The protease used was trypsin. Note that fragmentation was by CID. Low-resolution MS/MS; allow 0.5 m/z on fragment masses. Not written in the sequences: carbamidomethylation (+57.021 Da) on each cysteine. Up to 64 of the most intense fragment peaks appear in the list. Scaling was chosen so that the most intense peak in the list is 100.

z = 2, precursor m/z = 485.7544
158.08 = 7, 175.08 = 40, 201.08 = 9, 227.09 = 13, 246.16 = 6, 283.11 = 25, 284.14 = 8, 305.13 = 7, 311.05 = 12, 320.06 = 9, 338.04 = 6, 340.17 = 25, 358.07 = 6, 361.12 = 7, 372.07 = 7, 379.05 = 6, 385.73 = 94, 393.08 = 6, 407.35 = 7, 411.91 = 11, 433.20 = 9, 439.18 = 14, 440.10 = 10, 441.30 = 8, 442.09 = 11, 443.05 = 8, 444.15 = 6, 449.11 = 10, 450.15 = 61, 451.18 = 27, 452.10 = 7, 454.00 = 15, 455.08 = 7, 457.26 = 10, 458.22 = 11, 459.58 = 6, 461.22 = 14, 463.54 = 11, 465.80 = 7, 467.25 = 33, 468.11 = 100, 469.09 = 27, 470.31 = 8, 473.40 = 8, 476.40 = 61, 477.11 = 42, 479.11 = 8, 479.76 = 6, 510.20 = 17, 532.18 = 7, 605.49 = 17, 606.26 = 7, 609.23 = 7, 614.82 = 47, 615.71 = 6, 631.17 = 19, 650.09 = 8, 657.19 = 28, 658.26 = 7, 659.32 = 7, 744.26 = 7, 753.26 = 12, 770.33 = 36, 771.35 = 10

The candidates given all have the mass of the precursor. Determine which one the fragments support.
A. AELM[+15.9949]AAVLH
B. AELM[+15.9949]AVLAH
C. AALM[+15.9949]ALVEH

B, namely AELM[+15.9949]AVLAH. Matched fragment ions of the b and y series: 9 for A, 13 for B and 2 for C.

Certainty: 0.99
Fragment assignments: y2 = 227.09, y3 = 340.17, y4 = 439.18, y5 = 510.20, y6 = 657.19, y7 = 770.33, y7²⁺ = 385.73, y8²⁺ = 450.15, b2 = 201.08, b4 = 461.22, b5 = 532.18, b6 = 631.17, b7 = 744.26, precursor-H2O²⁺ = 476.40, y6 M+1 = 658.26, y7 M+1 = 771.35